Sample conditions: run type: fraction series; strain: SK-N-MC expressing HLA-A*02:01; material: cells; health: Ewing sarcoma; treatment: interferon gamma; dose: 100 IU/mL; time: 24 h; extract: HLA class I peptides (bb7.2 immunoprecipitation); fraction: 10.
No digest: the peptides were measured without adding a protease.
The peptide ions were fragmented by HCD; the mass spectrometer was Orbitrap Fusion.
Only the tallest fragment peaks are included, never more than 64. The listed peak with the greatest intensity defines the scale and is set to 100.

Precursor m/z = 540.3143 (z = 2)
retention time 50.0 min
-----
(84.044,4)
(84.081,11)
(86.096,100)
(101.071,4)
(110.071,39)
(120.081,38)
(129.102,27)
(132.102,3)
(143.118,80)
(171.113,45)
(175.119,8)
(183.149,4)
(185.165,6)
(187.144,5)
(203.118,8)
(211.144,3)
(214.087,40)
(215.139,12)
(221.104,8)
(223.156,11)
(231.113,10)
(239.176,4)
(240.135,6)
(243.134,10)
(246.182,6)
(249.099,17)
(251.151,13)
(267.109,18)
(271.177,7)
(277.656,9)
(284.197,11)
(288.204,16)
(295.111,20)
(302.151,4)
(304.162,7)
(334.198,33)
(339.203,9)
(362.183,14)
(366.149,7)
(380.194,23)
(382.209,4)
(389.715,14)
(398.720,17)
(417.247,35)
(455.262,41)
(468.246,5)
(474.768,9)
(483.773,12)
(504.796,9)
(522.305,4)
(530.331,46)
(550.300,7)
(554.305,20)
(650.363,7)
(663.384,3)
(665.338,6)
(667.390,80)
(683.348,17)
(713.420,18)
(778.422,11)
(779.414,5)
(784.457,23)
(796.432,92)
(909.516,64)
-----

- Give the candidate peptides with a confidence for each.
  AVIEHLERL (confidence 99%)

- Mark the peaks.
  86.096 [imm(L/I)], 796.432 [y6], 667.390 [y5], 143.118 [a2], 909.516 [y7], 530.331 [y4], 171.113 [b2], 455.262 [y7(2+)], 110.071 [imm(H)], 417.247 [y3], 334.198 [y5(2+)], 380.194 [int IEH], 267.109 [int EH], 398.720 [y6(2+)], 249.099 [int EH-H2O], 288.204 [y2], 362.183 [int IEH-H2O], 389.715 [y6-H2O(2+)], 251.151 [int HL], 215.139 [int IE-CO], 284.197 [b3], 223.156 [int HL-CO], 778.422 [y6-H2O], 243.134 [int IE], 474.768 [b8(2+)], 504.796 [y8(2+)], 650.363 [y5-NH3], 271.177 [y2-NH3], 550.300 [b5], 84.044 [imm(E-H2O)], 522.305 [a5], 663.384 [b6], 132.102 [y1]

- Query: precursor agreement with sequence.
  Theoretical m/z = 540.3140, thus error = +0.5 ppm.

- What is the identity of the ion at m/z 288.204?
  At m/z 288.204 the ion is y2, which denotes the last 2 residues (RL), charge 1+.

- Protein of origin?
  Glutamyl-tRNA(Gln) amidotransferase subunit C, mitochondrial (GATC, O43716), residues 35 to 43.